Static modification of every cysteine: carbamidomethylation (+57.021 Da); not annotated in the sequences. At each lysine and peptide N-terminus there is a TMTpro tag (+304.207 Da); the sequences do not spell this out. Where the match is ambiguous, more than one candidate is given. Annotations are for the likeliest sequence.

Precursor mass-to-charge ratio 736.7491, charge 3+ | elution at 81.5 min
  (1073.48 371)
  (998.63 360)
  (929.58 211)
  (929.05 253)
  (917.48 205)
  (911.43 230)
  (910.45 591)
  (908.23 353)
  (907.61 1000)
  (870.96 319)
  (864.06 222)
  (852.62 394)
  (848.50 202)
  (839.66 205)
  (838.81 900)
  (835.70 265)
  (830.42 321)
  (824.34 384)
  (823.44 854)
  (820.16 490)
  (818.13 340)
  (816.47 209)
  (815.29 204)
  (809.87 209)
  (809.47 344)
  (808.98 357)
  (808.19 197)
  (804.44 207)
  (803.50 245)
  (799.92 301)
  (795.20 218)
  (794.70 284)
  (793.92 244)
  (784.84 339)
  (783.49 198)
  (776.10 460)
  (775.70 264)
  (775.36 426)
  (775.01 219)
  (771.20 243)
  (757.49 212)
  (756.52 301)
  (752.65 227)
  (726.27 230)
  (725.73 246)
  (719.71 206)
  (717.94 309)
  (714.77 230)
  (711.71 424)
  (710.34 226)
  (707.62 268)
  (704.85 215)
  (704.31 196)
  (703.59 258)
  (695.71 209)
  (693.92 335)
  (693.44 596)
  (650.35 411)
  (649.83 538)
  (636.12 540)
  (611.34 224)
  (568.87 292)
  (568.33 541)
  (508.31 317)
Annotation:
* 611.34 = y2+
* 726.27 = y3+
* 823.44 = y4+
* 910.45 = y5+
* 1073.48 = y6+
* 711.71 = y9++
* 852.62 = y12++
* 998.63 = b7+
* 568.33 = b8++
* 649.83 = b9++
* 693.44 = b10++
* 799.92 = b12++
* 824.34 = y4+ isotope
* 911.43 = y5+ isotope
Rank 1: SIIPAIVHYSPDCK
Match confidence: very strong, 99%
Also possible: none
Monoisotopic mass: 2207.2270 Da; Bond coverage: 8 of 13; Protein: L-lactate dehydrogenase (LDHC, F6R1L3); Position in protein: 137-150; Neutral mass: 2207.225 Da; Order not fixed by the main ion series: S1-I2, I3-A5, I6-V7, C13-K14

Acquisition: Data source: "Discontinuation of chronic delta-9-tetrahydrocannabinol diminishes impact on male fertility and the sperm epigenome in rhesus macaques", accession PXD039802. The sample was prepared from Macaca mulatta. Proteins were proteolysed with trypsin. Measured on Orbitrap Fusion. Fragment tolerance: 0.5 m/z.